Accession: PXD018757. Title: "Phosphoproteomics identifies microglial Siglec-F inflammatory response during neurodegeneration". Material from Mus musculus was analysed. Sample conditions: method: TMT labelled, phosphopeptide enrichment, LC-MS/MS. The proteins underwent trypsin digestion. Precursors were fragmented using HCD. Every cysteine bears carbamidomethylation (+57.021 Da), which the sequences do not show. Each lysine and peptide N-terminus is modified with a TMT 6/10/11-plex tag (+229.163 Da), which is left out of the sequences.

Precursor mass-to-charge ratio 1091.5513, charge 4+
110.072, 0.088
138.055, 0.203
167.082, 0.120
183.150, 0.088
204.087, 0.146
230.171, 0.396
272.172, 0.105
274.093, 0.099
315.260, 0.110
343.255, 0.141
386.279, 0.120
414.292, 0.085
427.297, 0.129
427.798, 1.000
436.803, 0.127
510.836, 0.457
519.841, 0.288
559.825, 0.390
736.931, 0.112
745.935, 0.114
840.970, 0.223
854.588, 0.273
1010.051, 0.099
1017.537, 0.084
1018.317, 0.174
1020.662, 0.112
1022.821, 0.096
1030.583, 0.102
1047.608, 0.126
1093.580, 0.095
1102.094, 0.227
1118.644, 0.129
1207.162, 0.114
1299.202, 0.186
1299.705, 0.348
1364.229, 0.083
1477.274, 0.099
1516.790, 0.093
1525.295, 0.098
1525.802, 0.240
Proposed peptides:
#1 IAKTPS(+79.97)PPEEPS(+79.97)PLPSPTAS(+79.97)PNHTLAPASPAPVRPR | 0.30
#2 IAKT(+79.97)PSPPEEPS(+79.97)PLPSPTAS(+79.97)PNHTLAPASPAPVRPR | 0.25
#3 IAKT(+79.97)PS(+79.97)PPEEPSPLPSPTAS(+79.97)PNHTLAPASPAPVRPR | 0.10
#4 anything else | 0.35
Explained peaks (best match):
immonium H 110.072
tag ion 230.171
y2 272.172
a1 315.260
b1 343.255
b3 2+ 386.279
b2 414.292
b4-H2O 2+ 427.798
b4 2+ 436.803
b6-H3PO4 2+ 519.841
y11 2+ 559.825
b10-H3PO4 2+ 745.935
y16 2+ 840.970
b4-H2O 854.588
y20-H3PO4 2+ 1010.051
y10-NH3 1030.583
y10 1047.608
y22-H3PO4 2+ 1102.094
y11 1118.644
y24-H3PO4 2+ 1207.162